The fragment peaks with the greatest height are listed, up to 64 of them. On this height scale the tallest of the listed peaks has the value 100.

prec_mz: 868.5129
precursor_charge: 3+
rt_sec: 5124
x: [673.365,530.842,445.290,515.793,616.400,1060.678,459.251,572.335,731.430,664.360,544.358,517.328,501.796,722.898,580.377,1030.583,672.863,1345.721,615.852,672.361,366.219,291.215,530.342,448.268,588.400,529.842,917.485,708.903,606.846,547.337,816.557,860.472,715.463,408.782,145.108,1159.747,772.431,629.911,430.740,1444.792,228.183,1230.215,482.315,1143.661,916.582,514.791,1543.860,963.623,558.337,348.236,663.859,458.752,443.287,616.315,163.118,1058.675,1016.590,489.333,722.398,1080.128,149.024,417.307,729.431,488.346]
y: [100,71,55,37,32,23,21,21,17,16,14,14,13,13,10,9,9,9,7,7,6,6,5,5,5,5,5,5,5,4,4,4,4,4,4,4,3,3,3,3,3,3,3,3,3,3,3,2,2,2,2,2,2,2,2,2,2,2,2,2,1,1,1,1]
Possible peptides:
- [iTRAQ4plex]-K[iTRAQ4plex]AQDEGLLSDVVPFK[iTRAQ4plex]VPGK[iTRAQ4plex], 0.99
Precursor error: -0.5 ppm
Backbone bonds with an ion: 18 of 18
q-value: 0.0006
From protein: Trifunctional enzyme subunit beta, mitochondrial (HADHB, P55084)
Taxon: Homo sapiens
Measured neutral mass: 2602.517 Da
Residues the ladder does not order: none
Interpreted peaks: 291.22 -> y1, 348.24 -> y2, 445.29 -> y3, 544.36 -> y4, 816.56 -> y5, 408.78 -> y5++, 963.62 -> y6, 482.32 -> y6++, 1060.68 -> y7, 530.84 -> y7++, 1159.75 -> y8, 580.38 -> y8++, 629.91 -> y9++, 417.31 -> b1, 488.35 -> b2, 616.40 -> b3, 731.43 -> b4, 366.22 -> b4++, 860.47 -> b5, 430.74 -> b5++, 459.25 -> b6++, 1030.58 -> b7, 515.79 -> b7++, 1143.66 -> b8, 572.34 -> b8++, 615.85 -> b9++, 1345.72 -> b10, 673.37 -> b10++, 1444.79 -> b11, 722.90 -> b11++, 1543.86 -> b12, 772.43 -> b12++, 1080.13 -> b16++, 606.85 -> b9-H2O++, 664.36 -> b10-H2O++, 517.33 -> int(PFK[iTRAQ4plex])

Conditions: Sample source (organism): Homo sapiens. The sample: strain: HCT116; material: cells; health: colorectal cancer; itraq mix: metastatic clone (116, 117) vs non-metastatic parent clone (114, 115). Enzymatic digestion was performed using trypsin. Instrument for these spectra: LTQ Orbitrap Velos.